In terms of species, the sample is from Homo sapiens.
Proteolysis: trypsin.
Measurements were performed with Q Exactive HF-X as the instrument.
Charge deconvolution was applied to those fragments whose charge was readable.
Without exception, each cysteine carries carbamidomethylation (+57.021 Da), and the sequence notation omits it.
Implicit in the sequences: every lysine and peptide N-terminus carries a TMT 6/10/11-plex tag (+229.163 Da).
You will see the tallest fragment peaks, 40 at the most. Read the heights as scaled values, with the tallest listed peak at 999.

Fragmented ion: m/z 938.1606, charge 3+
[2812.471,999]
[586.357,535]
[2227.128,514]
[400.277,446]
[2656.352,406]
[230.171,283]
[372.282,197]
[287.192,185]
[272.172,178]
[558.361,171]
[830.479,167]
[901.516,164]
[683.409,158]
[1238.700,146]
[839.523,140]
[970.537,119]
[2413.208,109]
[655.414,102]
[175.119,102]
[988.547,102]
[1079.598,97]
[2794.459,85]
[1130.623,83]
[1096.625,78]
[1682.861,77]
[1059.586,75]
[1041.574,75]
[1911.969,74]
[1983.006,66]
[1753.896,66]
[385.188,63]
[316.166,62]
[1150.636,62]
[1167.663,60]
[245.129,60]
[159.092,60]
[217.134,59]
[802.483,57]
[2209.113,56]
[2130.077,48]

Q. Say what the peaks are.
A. 175.119: y1 +R | 272.172: y2 +P | 839.523: y7 | 1096.625: y10 +GAE | 1167.663: y11 +A | 1238.700: y12 +A | 1682.861: y18 | 1753.896: y19 +A | 1911.969: y21 +SA | 1983.006: y22 +A | 2130.077: y23 +F | 2227.128: y24 +P | 2413.208: y25 +W | 287.192: b1 +G | 400.277: b2 +L | 586.357: b3 +W | 683.409: b4 +P | 830.479: b5 +F | 901.516: b6 +A | 988.547: b7 +S | 1059.586: b8 +A | 1130.623: b9 +A | 1079.598: y10-NH3 | 1150.636: y11-NH3 | 2209.113: y24-H2O | 970.537: b7-H2O | 1041.574: b8-H2O | 372.282: a2 | 558.361: a3 | 655.414: a4 | 802.483: a5 | 2812.471: parent | 217.134: internal-PF-CO | 245.129: internal-PF | 316.166: internal-PFA | 159.092: immonium W | 230.171: tag ion

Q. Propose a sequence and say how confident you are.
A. GLWPFASAAGGGGSEAAGAEQALVRPR (prob. 99%)

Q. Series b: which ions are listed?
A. b1, b2, b3, b4, b5, b6, b7, b8 and b9.

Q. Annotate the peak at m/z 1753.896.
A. That peak, m/z 1753.896, is y19: the last 19 residues (AGGGGSEAAGAEQALVRPR), charge 1+.